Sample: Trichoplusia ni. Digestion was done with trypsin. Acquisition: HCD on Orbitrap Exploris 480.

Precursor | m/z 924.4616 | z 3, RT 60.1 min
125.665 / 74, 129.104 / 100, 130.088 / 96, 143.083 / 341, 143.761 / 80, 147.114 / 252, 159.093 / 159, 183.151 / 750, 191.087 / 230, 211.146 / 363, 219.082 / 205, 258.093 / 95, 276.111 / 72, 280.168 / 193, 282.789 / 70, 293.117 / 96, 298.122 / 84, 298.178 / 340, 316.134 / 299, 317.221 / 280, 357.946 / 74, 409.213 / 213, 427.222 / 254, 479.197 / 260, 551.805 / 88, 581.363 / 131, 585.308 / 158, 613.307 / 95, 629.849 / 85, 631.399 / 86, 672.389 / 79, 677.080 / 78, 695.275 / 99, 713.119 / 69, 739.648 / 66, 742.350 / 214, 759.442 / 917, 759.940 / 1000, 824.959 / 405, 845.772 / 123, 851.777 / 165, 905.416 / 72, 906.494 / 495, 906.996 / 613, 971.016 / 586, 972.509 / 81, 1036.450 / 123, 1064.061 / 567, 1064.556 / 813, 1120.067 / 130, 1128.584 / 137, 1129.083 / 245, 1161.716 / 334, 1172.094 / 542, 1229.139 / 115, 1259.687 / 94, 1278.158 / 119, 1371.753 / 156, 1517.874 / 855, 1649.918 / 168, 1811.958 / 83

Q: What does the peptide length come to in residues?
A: Length: 25 residues.

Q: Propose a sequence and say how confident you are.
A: {"SMPLSEWEYMPC(cam)VGPRPPAGLVGLK": 0.99}

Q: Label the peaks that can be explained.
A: 147.114 y1 +K, 317.221 y3 +GL, 1161.716 y12, 581.363 y12²⁺, 1517.874 y15 +PC(cam)V, 759.442 y15²⁺, 824.959 y16²⁺ +M, 906.494 y17²⁺ +Y, 971.016 y18²⁺ +E, 1064.061 y19²⁺ +W, 1128.584 y20²⁺ +E, 1172.094 y21²⁺ +S, 851.777 y23³⁺ +PL, 219.082 b2 +SM, 316.134 b3 +P, 129.104 y1-H2O, 130.088 y1-NH3, 1120.067 y20-NH3²⁺, 298.122 b3-H2O, 191.087 a2, 183.151 PL-CO internal, 211.146 PL internal, 258.093 PC(cam) internal, 280.168 PLS-H2O internal, 293.117 EY internal, 298.178 PLS internal, 427.222 PLSE internal, 479.197 WEY internal, 613.307 PLSEW internal, 742.350 PLSEWE internal, 159.093 immonium W, 759.940 y15²⁺+i, 906.996 y17²⁺+i, 1064.556 y19²⁺+i, 1129.083 y20²⁺+i